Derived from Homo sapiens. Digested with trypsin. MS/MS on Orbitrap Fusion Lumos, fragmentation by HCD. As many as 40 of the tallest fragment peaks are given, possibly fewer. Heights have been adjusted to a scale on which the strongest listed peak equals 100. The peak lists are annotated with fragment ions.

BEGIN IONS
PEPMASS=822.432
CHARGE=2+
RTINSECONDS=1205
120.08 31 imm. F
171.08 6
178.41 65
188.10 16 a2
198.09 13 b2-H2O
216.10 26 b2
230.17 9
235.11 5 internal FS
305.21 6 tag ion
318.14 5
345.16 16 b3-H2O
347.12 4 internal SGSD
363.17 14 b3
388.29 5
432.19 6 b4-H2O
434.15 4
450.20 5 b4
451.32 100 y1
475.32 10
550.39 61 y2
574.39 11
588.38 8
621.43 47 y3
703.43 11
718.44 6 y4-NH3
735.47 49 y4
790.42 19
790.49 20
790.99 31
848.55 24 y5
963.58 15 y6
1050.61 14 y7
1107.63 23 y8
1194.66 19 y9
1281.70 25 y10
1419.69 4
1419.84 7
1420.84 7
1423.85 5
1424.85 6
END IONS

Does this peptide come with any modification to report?
Yes, modified as follows: a TMTpro tag on K13.

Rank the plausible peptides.
1) NTFSSGSDLNAVK[+304.2071]	99%

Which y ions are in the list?
y1, y2, y3, y4, y5, y6, y7, y8, y9 and y10.

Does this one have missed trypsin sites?
There are none.

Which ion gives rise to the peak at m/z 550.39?
The annotation at m/z 550.39 is y2, which stands for the last 2 residues (VK), charge 1+.